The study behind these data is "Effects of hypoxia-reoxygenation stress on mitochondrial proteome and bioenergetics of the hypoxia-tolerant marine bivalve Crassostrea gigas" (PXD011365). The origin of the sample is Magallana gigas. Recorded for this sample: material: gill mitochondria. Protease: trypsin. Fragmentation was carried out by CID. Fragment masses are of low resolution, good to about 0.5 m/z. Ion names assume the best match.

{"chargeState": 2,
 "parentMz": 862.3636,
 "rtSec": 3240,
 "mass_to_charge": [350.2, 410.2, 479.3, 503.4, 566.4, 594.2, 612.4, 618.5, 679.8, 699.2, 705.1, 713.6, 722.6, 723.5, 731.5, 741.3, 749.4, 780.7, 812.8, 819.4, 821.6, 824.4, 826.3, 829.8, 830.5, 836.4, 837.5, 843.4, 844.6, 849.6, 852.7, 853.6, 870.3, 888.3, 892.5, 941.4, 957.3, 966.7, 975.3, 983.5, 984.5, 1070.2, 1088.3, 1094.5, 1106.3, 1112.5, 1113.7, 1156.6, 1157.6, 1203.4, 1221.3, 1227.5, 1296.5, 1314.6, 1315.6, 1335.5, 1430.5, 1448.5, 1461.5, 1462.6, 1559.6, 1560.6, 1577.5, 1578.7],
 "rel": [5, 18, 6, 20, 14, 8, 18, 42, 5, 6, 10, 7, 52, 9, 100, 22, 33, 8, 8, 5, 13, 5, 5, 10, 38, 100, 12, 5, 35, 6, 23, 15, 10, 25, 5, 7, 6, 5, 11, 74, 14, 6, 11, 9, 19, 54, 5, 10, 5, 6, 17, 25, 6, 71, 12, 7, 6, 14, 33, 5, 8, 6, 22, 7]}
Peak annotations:
| m/z | ion |
|---|---|
| 731.5 | y12++ |
| 836.4 | y7 |
| 983.5 | y8 |
| 1314.6 | y11 |
| 1112.5 | y9 |
| 618.5 | y5 |
| 749.4 | y6 |
| 1461.5 | y12 |
| 888.3 | b7 |
| 1227.5 | y10 |
| 1577.5 | b13 |
| 741.3 | b6 |
| 503.4 | y4 |
| 1106.3 | b9 |
| 410.2 | b3 |
| 612.4 | b5 |
| 1221.3 | b10 |
| 1448.5 | b12 |
| 984.5 | y8 iso1 |
| 837.5 | y7 iso1 |
| 1315.6 | y11 iso1 |
| 975.3 | b8 |
| 1088.3 | b9-H2O |
| 870.3 | b7-H2O |
| 1094.5 | y9-H2O |
| 594.2 | b5-H2O |
| 780.7 | y13++ |
| 1559.6 | b13-H2O |
| 1578.7 | b13 iso1 |
| 1335.5 | b11 |
| 1430.5 | b12-H2O |
| 1296.5 | y11-H2O |
| 1203.4 | b10-H2O |
| 957.3 | b8-H2O |
| 479.3 | b4-H2O |
| 1462.6 | y12 iso1 |
| 1113.7 | y9 iso1 |
| 819.4 | y7-NH3 |
Candidate sequences:
1) YVM(+15.99)SDEFSMDNLEK (very strong, 99%)
Mods: oxidation on M3 | Intensity explained: 74% | Precursor neutral mass: 1722.713 Da | Order not fixed by the main ion series: none